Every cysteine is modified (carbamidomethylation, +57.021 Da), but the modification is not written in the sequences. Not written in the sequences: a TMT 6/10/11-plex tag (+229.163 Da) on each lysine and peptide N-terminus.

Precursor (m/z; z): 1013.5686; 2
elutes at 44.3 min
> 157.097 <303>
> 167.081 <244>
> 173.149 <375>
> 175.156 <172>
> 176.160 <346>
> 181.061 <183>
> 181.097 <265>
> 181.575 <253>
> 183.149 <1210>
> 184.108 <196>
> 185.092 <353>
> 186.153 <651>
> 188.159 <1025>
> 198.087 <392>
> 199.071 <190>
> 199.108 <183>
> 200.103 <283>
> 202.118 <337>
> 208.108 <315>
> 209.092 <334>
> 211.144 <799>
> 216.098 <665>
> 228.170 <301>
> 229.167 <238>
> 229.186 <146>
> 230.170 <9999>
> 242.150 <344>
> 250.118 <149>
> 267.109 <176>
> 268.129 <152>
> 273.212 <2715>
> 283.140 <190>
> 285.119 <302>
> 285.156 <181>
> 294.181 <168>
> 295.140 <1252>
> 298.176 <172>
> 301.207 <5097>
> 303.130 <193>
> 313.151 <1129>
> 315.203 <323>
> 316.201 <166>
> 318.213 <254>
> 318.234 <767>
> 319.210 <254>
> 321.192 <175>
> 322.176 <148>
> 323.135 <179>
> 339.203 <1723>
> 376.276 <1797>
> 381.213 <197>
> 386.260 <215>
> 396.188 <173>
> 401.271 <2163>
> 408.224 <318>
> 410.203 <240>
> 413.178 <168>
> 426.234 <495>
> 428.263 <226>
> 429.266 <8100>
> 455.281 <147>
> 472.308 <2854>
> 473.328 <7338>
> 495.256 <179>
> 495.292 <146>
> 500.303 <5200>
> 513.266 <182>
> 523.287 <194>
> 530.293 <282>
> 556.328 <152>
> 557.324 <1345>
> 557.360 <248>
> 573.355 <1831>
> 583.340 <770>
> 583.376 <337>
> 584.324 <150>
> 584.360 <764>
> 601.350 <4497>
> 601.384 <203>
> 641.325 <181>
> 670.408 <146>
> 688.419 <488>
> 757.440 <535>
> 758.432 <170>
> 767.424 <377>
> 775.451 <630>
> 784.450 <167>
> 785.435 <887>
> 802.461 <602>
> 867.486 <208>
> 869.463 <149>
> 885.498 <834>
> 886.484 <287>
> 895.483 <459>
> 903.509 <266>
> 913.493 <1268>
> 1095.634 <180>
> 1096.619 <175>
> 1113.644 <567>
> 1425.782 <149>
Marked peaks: 157.097 int. PS-CO, 167.081 int. PS-H2O, 181.097 int. TP-H2O, 183.149 int. PL-CO, 185.092 int. PS, 198.087 int. SQ-H2O, 199.108 int. TP, 200.103 int. QA, 211.144 int. PL, 216.098 int. SQ, 230.170 whole tag, 242.150 int. LQ, 273.212 a1, 285.119 int. QSS-H2O, 295.140 int. PSQ-H2O, 301.207 b1, 303.130 int. QSS, 313.151 int. PSQ, 339.203 int. QPL, 376.276 y1, 401.271 a2, 410.203 int. PSQP, 426.234 int. SQPL, 429.266 b2, 472.308 a3, 473.328 y2, 500.303 b3, 513.266 int. PLQSS, 523.287 int. PSQPL, 557.324 y8^2, 573.355 a4, 583.340 b4-H2O, 583.376 y3-H2O, 584.324 b4-NH3, 584.360 y3-NH3, 601.350 b4, 601.384 y3, 641.325 int. PLQSSQ, 670.408 y4-H2O, 688.419 y4, 757.440 y5-H2O, 767.424 b6-H2O, 775.451 y5, 785.435 b6, 885.498 y6-H2O, 886.484 y6-NH3, 895.483 b7-H2O, 903.509 y6, 913.493 b7, 1095.634 y8-H2O, 1096.619 y8-NH3, 1113.644 y8
Interpretation: AQATPSQPLQSSQPK
Estimated confidence: confident
Other possibilities: -
PTMs: only the fixed ones | Monoisotopic mass: 2025.1260 Da | Mass error: -1.7 ppm | Matched intensity: 86% | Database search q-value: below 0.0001 | Measured neutral mass: 2025.123 Da | Residues the ladder does not order: P5-S6, P8-L9

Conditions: The material is from Mus musculus. Sample details: strain: C57BL/6J background; material: hippocampus; time: postnatal day 20; extract: total proteome (phospho-enrichment flow-through), high-pH reversed-phase fraction; tmt mix: 5 control and 5 Ndr1/2 double knockout hippocampi; fraction: high-pH fraction 4. For digestion, trypsin was used. The measurements used Orbitrap Eclipse as the mass spectrometer and HCD for fragmentation.